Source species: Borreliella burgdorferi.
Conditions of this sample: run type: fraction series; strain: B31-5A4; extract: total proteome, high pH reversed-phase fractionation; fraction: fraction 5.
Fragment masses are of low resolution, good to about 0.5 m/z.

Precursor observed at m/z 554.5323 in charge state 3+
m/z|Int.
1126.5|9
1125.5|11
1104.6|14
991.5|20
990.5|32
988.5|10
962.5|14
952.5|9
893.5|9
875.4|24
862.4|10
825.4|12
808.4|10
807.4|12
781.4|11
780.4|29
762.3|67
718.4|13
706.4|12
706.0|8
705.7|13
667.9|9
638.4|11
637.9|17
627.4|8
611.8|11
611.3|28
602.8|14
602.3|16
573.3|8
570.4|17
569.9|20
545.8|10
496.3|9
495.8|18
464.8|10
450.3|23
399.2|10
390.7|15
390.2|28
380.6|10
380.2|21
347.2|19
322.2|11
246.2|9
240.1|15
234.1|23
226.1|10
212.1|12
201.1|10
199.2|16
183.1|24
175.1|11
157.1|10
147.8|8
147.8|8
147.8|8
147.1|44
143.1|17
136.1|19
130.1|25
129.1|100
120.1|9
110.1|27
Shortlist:
#1 KT[Phospho]EY[Phospho]Y[Phospho]DQFISK, 75%
#2 KT[Phospho]EYY[Phospho]DQFIS[Phospho]K, 15%
#3 KTEY[Phospho]Y[Phospho]DQFIS[Phospho]K, 10%
Positional isomers that this scan does not fully resolve.
Neutral mass: 1660.575 Da
Peak assignments for the first candidate:
y1: 147.1
y2: 234.1
y3: 347.2
y1-H2O: 129.1
y10-H3PO4++: 718.4
b2-H3PO4: 212.1
F immonium: 120.1